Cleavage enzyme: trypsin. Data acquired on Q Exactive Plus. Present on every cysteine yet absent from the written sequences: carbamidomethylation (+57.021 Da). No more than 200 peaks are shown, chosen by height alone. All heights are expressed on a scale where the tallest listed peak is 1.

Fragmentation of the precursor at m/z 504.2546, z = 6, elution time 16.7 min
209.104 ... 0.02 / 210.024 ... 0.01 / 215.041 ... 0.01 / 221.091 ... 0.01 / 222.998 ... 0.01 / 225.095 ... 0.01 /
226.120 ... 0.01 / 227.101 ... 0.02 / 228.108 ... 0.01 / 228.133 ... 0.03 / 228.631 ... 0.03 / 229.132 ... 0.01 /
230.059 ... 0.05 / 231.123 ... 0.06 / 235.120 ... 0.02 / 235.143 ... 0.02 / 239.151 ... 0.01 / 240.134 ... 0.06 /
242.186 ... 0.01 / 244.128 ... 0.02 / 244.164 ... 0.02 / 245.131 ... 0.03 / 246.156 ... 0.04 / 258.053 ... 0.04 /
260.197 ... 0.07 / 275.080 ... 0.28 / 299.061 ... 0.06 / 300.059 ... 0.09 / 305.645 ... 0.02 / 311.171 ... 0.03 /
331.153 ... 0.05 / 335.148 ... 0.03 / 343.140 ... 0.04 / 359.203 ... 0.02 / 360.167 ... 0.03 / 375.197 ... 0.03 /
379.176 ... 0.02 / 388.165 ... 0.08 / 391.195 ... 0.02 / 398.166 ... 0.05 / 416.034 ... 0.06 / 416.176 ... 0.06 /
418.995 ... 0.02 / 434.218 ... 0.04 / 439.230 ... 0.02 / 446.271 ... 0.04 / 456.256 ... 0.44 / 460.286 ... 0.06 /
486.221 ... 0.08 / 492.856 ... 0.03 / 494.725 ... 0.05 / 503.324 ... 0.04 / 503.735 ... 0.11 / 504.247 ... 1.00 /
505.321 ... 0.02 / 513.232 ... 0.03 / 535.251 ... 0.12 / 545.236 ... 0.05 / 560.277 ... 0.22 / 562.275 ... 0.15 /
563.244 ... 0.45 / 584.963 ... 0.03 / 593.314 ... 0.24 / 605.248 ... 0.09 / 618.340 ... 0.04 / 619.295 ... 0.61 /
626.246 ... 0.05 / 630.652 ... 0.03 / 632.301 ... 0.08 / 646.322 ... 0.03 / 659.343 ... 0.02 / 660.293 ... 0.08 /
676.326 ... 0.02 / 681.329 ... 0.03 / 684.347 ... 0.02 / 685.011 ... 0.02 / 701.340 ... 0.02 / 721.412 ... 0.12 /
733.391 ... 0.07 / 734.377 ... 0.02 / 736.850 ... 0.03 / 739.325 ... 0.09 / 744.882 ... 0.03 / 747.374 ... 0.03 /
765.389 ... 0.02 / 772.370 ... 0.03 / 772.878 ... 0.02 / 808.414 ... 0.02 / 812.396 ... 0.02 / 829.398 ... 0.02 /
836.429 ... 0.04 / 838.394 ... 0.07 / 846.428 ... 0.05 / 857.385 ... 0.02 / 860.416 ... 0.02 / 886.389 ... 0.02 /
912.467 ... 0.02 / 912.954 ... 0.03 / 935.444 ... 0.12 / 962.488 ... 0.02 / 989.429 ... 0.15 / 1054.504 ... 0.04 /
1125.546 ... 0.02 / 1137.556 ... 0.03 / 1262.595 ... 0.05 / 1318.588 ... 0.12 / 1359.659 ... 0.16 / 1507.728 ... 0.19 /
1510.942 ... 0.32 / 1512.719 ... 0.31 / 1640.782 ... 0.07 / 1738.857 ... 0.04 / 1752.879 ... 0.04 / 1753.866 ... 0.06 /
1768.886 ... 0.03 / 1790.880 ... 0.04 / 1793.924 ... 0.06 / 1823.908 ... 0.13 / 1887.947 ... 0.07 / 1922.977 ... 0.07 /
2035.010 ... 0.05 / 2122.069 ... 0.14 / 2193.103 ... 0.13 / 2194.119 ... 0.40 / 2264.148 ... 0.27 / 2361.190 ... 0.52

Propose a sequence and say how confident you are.
1. GDKDFPPAAAQVAHQKPHASMDKHPSPR (firm, 99%)

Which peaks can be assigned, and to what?
  228.631 y4(2+)
  229.132 y4(2+) isotope
  240.134 internal PAA
  311.171 internal PAAA
  359.203 y3
  379.176 b7(2+)
  391.195 internal KDF
  398.166 b4-H2O
  416.176 b4
  439.230 y4-NH3
  456.256 y4
  535.251 a5
  545.236 b5-H2O
  563.244 b5
  584.963 y15(3+)
  593.314 y5
  632.301 a6
  660.293 b6
  684.347 y18(3+)
  721.412 y6
  808.414 y14(2+)
  836.429 y7
  912.467 y16(2+)
  1054.504 y9
  1125.546 y10
  1262.595 y11
  1359.659 y12
  1752.879 y15
  1823.908 y16
  1922.977 y17
  2122.069 y19
  2193.103 y20
  2264.148 y21
  2361.190 y22